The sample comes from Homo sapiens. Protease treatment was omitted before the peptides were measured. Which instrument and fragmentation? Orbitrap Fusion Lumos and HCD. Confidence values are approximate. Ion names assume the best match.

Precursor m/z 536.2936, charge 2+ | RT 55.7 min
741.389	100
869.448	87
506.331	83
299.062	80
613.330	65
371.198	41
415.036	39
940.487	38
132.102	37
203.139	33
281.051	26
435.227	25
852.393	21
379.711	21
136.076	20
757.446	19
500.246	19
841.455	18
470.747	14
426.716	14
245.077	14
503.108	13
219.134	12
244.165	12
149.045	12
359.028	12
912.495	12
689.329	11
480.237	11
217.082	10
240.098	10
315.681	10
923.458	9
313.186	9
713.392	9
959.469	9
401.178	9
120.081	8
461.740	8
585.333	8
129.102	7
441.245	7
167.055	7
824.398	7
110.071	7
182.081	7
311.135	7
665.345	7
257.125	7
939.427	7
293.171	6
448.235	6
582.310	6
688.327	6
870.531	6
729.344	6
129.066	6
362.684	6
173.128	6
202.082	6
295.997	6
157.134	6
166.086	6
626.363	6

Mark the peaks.
132.10 (y1 +L); 203.14 (y2 +A); 245.08 (b2 +DE); 401.18 (b3 +R); 500.25 (b4 +V); 613.33 (b5 +L); 741.39 (b6 +Q); 371.20 (b6(2+)); 869.45 (b7 +Q); 435.23 (b7(2+)); 940.49 (b8 +A); 470.75 (b8(2+)); 313.19 (y3-18); 441.25 (y4-18); 362.68 (b6-17(2+)); 426.72 (b7-17(2+)); 923.46 (b8-17); 461.74 (b8-18(2+)); 217.08 (a2); 585.33 (a5); 713.39 (a6); 841.46 (a7); 912.50 (a8); 257.13 (int(QQ))

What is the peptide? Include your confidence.
DERVLQQAL
Reliability: high

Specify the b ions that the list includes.
b2, b3, b4, b5, b6, b7 and b8.

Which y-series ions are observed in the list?
y1 and y2.